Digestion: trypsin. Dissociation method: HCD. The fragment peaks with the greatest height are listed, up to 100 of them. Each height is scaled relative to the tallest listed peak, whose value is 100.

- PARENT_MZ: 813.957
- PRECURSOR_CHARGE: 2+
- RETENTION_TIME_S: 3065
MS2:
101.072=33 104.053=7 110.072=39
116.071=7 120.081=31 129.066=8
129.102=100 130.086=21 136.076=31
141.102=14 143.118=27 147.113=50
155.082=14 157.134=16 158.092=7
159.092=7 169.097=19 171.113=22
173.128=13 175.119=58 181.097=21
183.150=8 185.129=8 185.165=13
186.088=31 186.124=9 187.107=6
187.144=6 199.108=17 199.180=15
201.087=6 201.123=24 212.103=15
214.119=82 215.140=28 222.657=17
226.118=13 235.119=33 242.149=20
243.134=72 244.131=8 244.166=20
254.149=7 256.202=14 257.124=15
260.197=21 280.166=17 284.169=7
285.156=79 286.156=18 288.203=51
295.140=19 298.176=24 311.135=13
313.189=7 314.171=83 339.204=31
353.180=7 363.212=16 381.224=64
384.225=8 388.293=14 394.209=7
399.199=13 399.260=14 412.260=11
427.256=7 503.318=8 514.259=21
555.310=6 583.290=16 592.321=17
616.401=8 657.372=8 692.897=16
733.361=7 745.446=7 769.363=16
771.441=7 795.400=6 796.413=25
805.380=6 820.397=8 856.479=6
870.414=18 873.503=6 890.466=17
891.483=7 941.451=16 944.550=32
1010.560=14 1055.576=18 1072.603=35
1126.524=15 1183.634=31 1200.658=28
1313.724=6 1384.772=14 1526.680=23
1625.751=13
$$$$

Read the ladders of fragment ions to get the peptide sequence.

The precursor sits at m/z 813.957 with charge 2+, so the neutral mass is 1625.899 Da.

In the y series, reading runs from the C-terminus and begins at water plus a proton (19.018):
y1 147.113: +128.095 = K
y2 260.197: +113.084 = L/I
y3 388.293: +128.096 = K
y4 503.318: +115.025 = D
y5 616.401: +113.083 = L/I
y6 745.446: +129.045 = E
y7 873.503: +128.057 = Q
y8 944.550: +71.047 = A
y9 1072.603: +128.053 = Q
y10 1200.658: +128.055 = Q
y11 1313.724: +113.066 = L/I
y12 1384.772: +71.048 = A
Remaining mass between the last y ion and MH+: 242.13 = a mass that would fit E + L/I, or K + N

b series read N-terminus first; origin at a proton (1.007):
b2 243.134: +242.127 = a mass that would fit E + L/I, or K + N
b3 314.171: +71.037 = A
b4 427.256: +113.085 = L/I
b5 555.310: +128.054 = Q

Reading, N- to C-terminus: <gap 242.127>ALQQAQELDKLK (unresolved stretches are given as masses). L stands for leucine or isoleucine, which have the same mass.

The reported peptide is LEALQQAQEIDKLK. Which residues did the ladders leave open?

242.127 Da is LE, whose residues add up to 242.127.
The peptide's calculated mass is 1625.899 Da.

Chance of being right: 0.99
Annotated peaks:
129.10 y(1)-H2O
314.17 b(3)
243.13 b(2)
147.11 y(1)
1072.60 y(9)
101.07 immonium Q
944.55 y(8)
1183.63 y(10)-NH3
215.14 a(2)
1200.66 y(10)
130.09 y(1)-NH3
260.20 y(2)
1055.58 y(9)-NH3
592.32 y(10)-NH3++
692.90 y(12)++
399.26 a(4)
388.29 y(3)
1384.77 y(12)
503.32 y(4)
616.40 y(5)
657.37 y(11)++
745.45 y(6)
313.19 int(ALQ)
427.26 b(4)
1313.72 y(11)
873.50 y(7)
856.48 y(7)-NH3
555.31 b(5)